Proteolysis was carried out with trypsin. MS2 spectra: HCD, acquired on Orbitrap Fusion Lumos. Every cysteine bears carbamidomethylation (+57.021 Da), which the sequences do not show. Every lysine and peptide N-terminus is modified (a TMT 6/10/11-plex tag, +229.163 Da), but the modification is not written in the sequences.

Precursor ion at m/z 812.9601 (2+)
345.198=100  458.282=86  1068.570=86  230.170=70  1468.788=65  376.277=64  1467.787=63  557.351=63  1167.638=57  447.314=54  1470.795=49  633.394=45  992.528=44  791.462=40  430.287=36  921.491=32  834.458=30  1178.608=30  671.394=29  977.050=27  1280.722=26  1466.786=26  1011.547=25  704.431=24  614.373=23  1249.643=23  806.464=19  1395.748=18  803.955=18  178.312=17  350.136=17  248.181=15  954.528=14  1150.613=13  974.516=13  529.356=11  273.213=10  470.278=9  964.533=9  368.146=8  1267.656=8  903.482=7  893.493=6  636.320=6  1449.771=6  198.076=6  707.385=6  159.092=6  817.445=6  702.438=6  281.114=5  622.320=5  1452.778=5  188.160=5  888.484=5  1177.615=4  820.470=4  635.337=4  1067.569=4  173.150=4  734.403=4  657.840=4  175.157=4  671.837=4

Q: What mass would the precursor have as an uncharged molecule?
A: 1623.906 Da, which is the difference m/z − 1.00728 multiplied by 2.

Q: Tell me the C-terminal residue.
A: Lysine, K.

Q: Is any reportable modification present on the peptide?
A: Modifications to report: none.

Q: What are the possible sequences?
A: DIVGGYSAWAK (0.99)

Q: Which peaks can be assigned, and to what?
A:
159.09  imm. W
230.17  whole tag
345.20  b1+
376.28  y1+
430.29  a2+
447.31  y2+
458.28  b2+
529.36  a3+
557.35  b3+
614.37  b4+
633.39  y3+
671.39  b5+
704.43  y4+
791.46  y5+
803.96  precursor-H2O++
806.46  a6+
834.46  b6+
893.49  a7+
903.48  b7-H2O+
921.49  b7+
954.53  y6+
964.53  a8+
974.52  b8-H2O+
992.53  b8+
1011.55  y7+
1068.57  y8+
1150.61  y9-NH3+
1167.64  y9+
1178.61  b9+
1249.64  b10+
1280.72  y10+

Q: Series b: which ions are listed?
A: b1, b2, b3, b4, b5, b6, b7, b8, b9 and b10.

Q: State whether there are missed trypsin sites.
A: None.

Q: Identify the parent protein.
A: Thiosulfate sulfurtransferase 16, chloroplastic (STR16, Q39129), residues 103 to 113; the same sequence is also encoded elsewhere (other genes: 2).

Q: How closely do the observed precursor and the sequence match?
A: +1.9 ppm, based on a calculated m/z of 812.9586.